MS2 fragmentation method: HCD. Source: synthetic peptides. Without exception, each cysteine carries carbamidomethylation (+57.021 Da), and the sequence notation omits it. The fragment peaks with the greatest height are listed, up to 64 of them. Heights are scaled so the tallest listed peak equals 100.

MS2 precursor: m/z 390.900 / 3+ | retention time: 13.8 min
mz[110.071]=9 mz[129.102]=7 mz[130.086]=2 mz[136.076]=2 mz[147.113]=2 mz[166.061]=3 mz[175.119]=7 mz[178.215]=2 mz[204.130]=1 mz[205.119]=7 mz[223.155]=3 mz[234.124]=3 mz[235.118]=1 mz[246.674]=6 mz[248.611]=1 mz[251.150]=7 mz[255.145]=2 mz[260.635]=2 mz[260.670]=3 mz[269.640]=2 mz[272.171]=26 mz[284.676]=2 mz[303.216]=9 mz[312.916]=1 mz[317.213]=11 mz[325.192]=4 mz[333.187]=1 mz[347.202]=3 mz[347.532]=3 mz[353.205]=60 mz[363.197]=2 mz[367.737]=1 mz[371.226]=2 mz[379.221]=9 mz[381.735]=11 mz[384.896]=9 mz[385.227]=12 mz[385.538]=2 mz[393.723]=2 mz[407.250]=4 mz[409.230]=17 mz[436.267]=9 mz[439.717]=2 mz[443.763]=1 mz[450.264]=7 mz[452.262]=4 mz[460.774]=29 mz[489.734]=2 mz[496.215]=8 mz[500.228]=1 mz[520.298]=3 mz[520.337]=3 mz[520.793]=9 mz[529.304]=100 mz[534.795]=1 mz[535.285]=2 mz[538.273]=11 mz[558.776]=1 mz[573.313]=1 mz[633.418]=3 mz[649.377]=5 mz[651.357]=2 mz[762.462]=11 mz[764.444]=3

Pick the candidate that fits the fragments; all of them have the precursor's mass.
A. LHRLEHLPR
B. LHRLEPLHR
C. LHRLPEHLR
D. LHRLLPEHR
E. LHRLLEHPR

Which one? E, LHRLLEHPR. b and y ion matches: 15 for A, 12 for B, 10 for C, 14 for D and 20 for E.

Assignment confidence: 99%
Marked peaks: {"110.071": "imm H", "175.119": "y1", "204.130": "b3^2", "205.119": "y3^2", "223.155": "a2", "235.118": "int HP", "251.150": "b2", "255.145": "y2-NH3", "260.635": "y4-H2O^2", "260.670": "b4^2", "269.640": "y4^2", "272.171": "y2", "317.213": "b5^2", "353.205": "y8^3", "381.735": "b6^2", "384.896": "precursor-H2O^3", "385.227": "precursor-NH3^3", "407.250": "b3", "409.230": "y3", "450.264": "b7^2", "452.262": "y7-NH3^2", "460.774": "y7^2", "520.298": "y8-H2O^2", "520.337": "b4", "520.793": "y8-NH3^2", "529.304": "y8^2", "538.273": "y4", "633.418": "b5", "651.357": "y5", "762.462": "b6", "764.444": "y6"}